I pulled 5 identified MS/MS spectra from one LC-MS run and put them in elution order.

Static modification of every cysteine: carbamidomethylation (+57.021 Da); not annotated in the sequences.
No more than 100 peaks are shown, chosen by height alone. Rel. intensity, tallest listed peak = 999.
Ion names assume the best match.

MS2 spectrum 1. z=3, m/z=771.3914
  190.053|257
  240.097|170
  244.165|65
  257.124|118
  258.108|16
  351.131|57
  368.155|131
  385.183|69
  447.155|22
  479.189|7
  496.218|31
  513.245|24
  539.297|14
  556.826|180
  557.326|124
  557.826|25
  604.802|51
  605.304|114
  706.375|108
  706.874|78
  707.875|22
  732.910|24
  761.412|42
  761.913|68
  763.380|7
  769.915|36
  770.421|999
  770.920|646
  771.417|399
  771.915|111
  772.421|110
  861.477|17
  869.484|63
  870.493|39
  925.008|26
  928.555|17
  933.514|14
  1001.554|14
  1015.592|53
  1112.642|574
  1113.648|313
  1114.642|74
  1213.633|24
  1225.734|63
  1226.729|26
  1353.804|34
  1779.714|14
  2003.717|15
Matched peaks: b1 (190.053), internal-EQ-18 (240.097), y2 (244.165), internal-QQ (257.124), internal-EQ (258.108), internal-QQQ (385.183), b3 (447.155), internal-QQQQ (513.245), y10^2+ (556.826), y10^2+ isotope (557.326), y10^2+ 2nd isotope (557.826), y13-17^2+ (732.910), y15^2+ (869.484), y16-17^2+ (925.008), y8 (928.555), y16^2+ (933.514), y9 (1015.592), y10 (1112.642), y10 isotope (1113.648), y10 2nd isotope (1114.642), y11 (1225.734), y11 isotope (1226.729)
Best hit: [Acetyl]-M[Oxidation]EQQQQQQLPSTTTRPKPK (confidence 0.99)
Formula: C96H162N30O34S | Neutral mass: 2311.152 Da | Residues whose order the peaks leave open: E2-Q3, T12-K17, P18-K19

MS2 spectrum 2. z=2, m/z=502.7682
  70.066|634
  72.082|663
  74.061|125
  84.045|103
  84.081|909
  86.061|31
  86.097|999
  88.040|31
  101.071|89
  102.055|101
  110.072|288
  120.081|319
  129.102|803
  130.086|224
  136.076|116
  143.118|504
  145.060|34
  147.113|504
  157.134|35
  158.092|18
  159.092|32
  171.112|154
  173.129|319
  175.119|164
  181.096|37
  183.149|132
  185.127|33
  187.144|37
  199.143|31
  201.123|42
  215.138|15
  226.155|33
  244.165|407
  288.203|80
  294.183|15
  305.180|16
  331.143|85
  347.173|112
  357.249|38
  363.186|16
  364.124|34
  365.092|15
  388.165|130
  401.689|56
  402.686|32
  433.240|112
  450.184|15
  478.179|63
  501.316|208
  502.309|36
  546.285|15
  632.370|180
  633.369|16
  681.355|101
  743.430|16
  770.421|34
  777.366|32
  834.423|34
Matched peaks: immonium P (70.066), immonium V (72.082), immonium K-17 (84.081), immonium L/I (86.097), y1-18 (129.102), y1-17 (130.086), a2 (143.118), y1 (147.113), b2 (171.112), y2-18 (226.155), y2 (244.165), internal-CGL (331.143), y3 (357.249), internal-M[Oxidation]CG (365.092), a4 (450.184), b4 (478.179), y7-64 (770.421), y7 (834.423)
Best hit: AVM[Oxidation]CGLLPK (confidence 0.98)
Formula: C43H77N11O12S2 | Neutral mass: 1003.522 Da | Residues whose order the peaks leave open: A1-V2, M3-C4, G5-L6

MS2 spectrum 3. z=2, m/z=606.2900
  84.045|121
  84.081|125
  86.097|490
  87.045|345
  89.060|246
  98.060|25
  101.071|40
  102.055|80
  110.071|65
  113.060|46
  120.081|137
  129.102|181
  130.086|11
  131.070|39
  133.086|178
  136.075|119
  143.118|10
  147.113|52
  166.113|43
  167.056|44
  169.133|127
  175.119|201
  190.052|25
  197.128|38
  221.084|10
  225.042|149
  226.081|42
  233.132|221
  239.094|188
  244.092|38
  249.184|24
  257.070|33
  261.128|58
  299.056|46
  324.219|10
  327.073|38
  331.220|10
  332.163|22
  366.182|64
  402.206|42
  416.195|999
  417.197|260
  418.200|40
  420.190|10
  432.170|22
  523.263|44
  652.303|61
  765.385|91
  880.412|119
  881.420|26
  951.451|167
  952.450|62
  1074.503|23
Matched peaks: immonium E-18 (84.045), immonium L/I (86.097), immonium E (102.055), immonium Y (136.075), y1 (175.119), b2-64 (197.128), a2 (233.132), b2 (261.128), b3 (332.163), y4 (523.263), y5 (652.303), y6 (765.385), y7 (880.412), y7 isotope (881.420), y8 (951.451), y8 isotope (952.450)
Best hit: M[Oxidation]LADLENYAR (confidence 0.99)
Formula: C51H82N14O18S | Neutral mass: 1210.565 Da | Residues whose order the peaks leave open: M1-L2, N7-A9

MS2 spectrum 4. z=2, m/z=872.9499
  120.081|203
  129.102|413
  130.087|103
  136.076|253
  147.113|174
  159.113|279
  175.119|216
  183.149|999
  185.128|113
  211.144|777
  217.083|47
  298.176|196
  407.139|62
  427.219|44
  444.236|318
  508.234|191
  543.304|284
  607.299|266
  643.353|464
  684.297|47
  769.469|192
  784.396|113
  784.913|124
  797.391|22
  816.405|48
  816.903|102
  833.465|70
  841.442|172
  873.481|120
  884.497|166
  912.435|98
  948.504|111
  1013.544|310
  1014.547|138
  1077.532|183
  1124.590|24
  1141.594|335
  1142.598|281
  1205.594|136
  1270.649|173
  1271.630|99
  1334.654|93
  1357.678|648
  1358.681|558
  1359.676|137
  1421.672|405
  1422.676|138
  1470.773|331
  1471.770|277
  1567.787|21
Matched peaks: y1 (175.119), a2 (183.149), b2 (211.144), internal-PLS (298.176), internal-PLSE (427.219), y3-64 (444.236), y3 (508.234), y4-64 (543.304), y4 (607.299), y6-64 (769.469), b7 (797.391), y13^2+ (816.405), y6 (833.465), y7-64 (884.497), b8 (912.435), y7 (948.504), y8-64 (1013.544), y8-64 isotope (1014.547), y8 (1077.532), y9-64 (1141.594), y9-64 isotope (1142.598), y9 (1205.594), y10-64 (1270.649), y10 (1334.654), y11-64 (1357.678), y11-64 isotope (1358.681), y11-64 2nd isotope (1359.676), y11 (1421.672), y11 isotope (1422.676)
Best hit: IPLSEQEDLIVWM[Oxidation]R (confidence 0.98)
Formula: C78H125N19O24S | Neutral mass: 1743.885 Da | Residues whose order the peaks leave open: W12-M13

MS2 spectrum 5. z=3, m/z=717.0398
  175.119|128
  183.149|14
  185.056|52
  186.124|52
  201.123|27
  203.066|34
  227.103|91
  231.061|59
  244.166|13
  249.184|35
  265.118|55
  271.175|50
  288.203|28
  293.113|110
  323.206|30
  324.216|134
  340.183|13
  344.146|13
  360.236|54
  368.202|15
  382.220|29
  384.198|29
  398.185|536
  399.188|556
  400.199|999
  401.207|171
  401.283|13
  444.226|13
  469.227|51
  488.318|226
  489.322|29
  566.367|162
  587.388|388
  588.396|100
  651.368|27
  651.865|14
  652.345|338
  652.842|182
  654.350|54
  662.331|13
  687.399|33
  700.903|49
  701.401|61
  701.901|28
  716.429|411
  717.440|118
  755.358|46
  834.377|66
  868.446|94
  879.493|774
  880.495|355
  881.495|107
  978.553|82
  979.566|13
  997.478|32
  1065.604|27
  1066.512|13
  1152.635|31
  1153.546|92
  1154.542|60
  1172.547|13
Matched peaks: y1 (175.119), a2 (203.066), b2 (231.061), y2-17 (271.175), y2 (288.203), b3 (344.146), y3 (401.283), internal-PELE (469.227), y4 (488.318), y4 isotope (489.322), y5 (587.388), y5 isotope (588.396), b7 (755.358), b8 (868.446), y7 (879.493), y7 isotope (880.495), y7 2nd isotope (881.495), y8 (978.553), b9 (997.478), y9 (1065.604), b10-18 (1066.512), y10 (1152.635), b11-18 (1153.546), b11-18 isotope (1154.542)
Best hit: DDLGKPELESSVYEVSLLR (confidence 0.99)
Formula: C94H153N23O34 | Neutral mass: 2148.098 Da | Residues whose order the peaks leave open: G4-E7, Y13-E14

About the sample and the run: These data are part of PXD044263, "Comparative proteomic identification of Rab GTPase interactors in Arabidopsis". Species of origin: Arabidopsis thaliana. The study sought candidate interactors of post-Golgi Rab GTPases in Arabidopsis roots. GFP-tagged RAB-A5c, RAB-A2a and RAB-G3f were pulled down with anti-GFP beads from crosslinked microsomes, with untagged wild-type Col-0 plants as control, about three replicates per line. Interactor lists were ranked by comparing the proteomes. Sample conditions: strain: Col-0; material: roots; treatment: naphthyl acetic acid; dose: 5 µM; time: 3 days after treatment (17 days growth); medium: 0.3x Murashige and Skoog, 1% sucrose, liquid; extract: anti-GFP co-immunoprecipitation of crosslinked microsomes. The proteins underwent trypsin digestion. Instrument for these spectra: Q Exactive.